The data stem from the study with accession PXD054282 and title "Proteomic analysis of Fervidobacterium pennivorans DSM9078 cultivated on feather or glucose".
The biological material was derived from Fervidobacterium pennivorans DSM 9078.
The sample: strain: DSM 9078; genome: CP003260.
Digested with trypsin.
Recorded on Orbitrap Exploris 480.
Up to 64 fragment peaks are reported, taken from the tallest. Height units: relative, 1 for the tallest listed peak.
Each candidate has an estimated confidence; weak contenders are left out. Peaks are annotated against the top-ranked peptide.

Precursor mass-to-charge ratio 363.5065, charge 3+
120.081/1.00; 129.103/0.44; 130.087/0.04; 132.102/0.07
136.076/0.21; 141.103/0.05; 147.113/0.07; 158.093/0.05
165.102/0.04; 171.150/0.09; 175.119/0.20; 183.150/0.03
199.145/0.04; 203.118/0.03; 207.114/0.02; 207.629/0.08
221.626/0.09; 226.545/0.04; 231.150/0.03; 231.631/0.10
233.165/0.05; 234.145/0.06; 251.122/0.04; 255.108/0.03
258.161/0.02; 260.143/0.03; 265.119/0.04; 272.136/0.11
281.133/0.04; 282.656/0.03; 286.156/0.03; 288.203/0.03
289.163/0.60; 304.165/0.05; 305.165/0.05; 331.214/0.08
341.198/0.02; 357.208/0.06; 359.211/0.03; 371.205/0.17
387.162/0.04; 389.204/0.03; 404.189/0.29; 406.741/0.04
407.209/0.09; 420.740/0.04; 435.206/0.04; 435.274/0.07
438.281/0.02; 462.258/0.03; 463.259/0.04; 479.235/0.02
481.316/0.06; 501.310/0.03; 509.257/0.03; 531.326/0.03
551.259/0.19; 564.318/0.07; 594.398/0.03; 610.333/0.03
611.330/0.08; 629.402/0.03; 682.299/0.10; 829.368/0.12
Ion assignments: 175.119 y1 +R; 289.163 y2 +N; 404.189 y3 +D; 551.259 y4 +F; 682.299 y5 +M; 829.368 y6 +F; 479.235 y7++ +K; 260.143 b2 +MK; 407.209 b3 +F; 158.093 y1-NH3; 272.136 y2-NH3; 387.162 y3-NH3; 389.204 b3-H2O; 120.081 imm F
Matches:
#1 MKFMFDNR, 99%
Modifications: none
Backbone bonds with an ion: 7 of 7
Protein: Adenosylhomocysteinase (Ferpe_0375, H9UAH2)
Location: 173-180
Residues the ladder does not order: none